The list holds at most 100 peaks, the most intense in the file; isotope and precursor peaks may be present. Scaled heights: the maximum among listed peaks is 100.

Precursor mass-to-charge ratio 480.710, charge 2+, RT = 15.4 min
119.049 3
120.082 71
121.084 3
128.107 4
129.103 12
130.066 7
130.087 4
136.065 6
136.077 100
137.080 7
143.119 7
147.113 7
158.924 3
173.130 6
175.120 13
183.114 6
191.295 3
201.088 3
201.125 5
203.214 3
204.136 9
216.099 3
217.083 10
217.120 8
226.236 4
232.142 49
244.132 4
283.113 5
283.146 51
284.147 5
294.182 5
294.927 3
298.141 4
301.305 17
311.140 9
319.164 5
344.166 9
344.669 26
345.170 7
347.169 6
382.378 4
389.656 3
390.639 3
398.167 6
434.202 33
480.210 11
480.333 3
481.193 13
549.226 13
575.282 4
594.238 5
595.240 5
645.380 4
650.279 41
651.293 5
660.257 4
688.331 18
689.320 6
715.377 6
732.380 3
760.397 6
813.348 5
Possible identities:
* FYTDSN(+0.98)GR: 0.99
Calculated mass: 959.3985 Da
Cleavages seen: 7 of 7
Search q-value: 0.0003
Protein match: Lysosomal alpha-mannosidase (MAN2B1, O00754)
Measured neutral mass: 959.405 Da
Stretches of unproven order: none
Ions assigned: imm Y 136.077, imm F 120.082, a2 283.146, y2 232.142, y6 650.279, y4 434.202, y1 175.120, y5 549.226, internal TD 217.083, b2 311.140, imm Y 13C 137.080, y7-H2O^2 398.167, y3 347.169, a2 13C 284.147, y7 813.348, imm F 13C 121.084

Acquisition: This sample is of Homo sapiens origin. Enzyme: trypsin. Instrument: Q Exactive HF-X (fragmentation by HCD).